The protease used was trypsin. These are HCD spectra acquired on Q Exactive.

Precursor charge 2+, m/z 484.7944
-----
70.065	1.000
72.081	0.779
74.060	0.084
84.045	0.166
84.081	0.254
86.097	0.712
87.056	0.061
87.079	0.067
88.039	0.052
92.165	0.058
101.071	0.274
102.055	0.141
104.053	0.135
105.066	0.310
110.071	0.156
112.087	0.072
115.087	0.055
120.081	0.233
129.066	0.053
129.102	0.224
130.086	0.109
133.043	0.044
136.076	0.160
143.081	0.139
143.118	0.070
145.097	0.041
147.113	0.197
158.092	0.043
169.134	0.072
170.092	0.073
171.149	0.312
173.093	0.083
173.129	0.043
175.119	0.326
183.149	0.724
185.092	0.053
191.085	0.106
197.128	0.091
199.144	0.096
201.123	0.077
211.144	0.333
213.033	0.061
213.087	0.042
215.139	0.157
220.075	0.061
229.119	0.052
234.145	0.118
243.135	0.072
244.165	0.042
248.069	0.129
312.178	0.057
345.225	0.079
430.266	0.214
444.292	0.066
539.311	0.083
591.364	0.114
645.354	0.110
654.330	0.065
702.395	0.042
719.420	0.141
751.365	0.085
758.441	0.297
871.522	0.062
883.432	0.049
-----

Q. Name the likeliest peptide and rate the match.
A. PILSQPVSK (prob. 0.99)

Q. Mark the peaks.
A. imm P (70.065); imm V (72.081); a2+ (183.149); imm L/I (86.097); b2+ (211.144); y7+ (758.441); imm Q (101.071); imm K-NH3 (84.081); y1-H2O+ (129.102); y4+ (430.266); y1+ (147.113); imm Q-NH3 (84.045); y2+ (234.145); y6+ (645.354); y1-NH3+ (130.086); PV internal (197.128); LS internal (201.123); PV-CO internal (169.134); y8+ (871.522); LS-CO internal (173.129)